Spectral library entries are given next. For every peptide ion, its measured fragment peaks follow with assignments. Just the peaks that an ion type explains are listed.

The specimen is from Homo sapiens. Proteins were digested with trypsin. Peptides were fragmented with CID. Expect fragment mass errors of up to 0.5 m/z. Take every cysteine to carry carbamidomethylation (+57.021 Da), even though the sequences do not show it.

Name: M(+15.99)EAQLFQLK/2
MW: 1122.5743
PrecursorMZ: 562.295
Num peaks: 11
277.16 20 b2
348.25 22 b3
388.31 19 y3
518.40 25 y4-NH3
535.41 50 y4
536.60 16 y4+i
553.14 100 parent-H2O²⁺
648.45 33 y5
776.49 44 y6
847.54 64 y7
977.59 19 b8
Estimated confidence: 99%

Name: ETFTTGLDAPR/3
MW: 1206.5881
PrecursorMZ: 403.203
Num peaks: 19
229.66 23 y4²⁺
272.18 14 y2
286.30 9 y5²⁺
314.62 16 y6²⁺
343.36 25 y3
360.18 7 b3-H2O
365.08 20 y7²⁺
366.90 41 b7-H2O²⁺
375.76 100 b7²⁺
415.62 13 y8²⁺
424.33 14 b8-H2O²⁺
433.38 13 b8²⁺
458.25 75 y4
459.38 21 y4+i
461.24 8 b4-H2O
469.07 25 b9²⁺
489.40 10 y9²⁺
637.30 24 b6
638.35 7 b6+i
Estimated confidence: 99%